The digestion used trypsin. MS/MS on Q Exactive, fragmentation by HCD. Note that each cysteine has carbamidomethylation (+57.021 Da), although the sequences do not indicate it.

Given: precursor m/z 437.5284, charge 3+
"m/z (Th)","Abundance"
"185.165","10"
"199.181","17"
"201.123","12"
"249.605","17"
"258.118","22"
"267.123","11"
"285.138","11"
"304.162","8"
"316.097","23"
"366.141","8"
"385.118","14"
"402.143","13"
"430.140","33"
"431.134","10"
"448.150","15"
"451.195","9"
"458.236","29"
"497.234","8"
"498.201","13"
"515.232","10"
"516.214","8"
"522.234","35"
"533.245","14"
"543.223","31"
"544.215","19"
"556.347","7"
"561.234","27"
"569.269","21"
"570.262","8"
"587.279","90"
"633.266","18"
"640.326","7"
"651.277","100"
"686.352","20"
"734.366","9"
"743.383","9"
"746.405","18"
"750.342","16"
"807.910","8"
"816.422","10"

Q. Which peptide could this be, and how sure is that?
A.
- EGM(+15.99)NIVEAM(+15.99)ER (0.99)

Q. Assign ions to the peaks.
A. y2 (304.162), b3-H2O (316.097), b4-H2O (430.140), b4 (448.150), y3 (451.195), y4-CH4SO (458.236), b5-CH4SO (497.234), y4 (522.234), b5-H2O (543.223), b5 (561.234), y5-CH4SO (587.279), y5-H2O (633.266), y5 (651.277), y6-CH4SO (686.352), y6 (750.342)

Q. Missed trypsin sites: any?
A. It has none.